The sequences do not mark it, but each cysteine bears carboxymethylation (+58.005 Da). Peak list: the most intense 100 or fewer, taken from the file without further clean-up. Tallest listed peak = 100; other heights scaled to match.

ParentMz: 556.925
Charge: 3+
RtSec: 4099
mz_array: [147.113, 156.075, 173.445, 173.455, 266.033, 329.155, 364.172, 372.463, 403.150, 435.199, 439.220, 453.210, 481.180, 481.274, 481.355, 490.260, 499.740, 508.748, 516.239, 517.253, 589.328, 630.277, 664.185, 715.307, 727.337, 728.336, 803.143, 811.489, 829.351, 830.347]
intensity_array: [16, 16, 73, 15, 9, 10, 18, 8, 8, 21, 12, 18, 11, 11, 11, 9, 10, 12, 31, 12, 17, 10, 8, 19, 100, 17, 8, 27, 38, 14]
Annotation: 516.24 is y4 | 630.28 is y5 +N | 727.34 is y6 +P | 364.17 is y6++ | 453.21 is b4 | 715.31 is b6 +FD | 829.35 is b7 +N | 435.20 is b4-H2O | 728.34 is y6 isotope
Best candidate: HS(fo)TVFDNLPNPEDR
P(correct): 0.15
Other possibilities: HST(fo)VFDNLPNPEDR (0.10); (fo)-HSTVFDNLPNPEDR (0.10)
The doubt is over which residue is modified.
Measured neutral mass: 1667.753 Da

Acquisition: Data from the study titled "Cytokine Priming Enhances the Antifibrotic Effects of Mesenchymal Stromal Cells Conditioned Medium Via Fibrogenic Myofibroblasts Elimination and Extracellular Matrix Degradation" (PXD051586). Species sampled: Homo sapiens. Sample details: strain: adipose-derived mesenchymal stromal cells; material: conditioned medium; treatment: none (resting); extract: proteins retained on 3 kDa filter. The peptides come from proteins digested with trypsin. Source instrument: Orbitrap Fusion.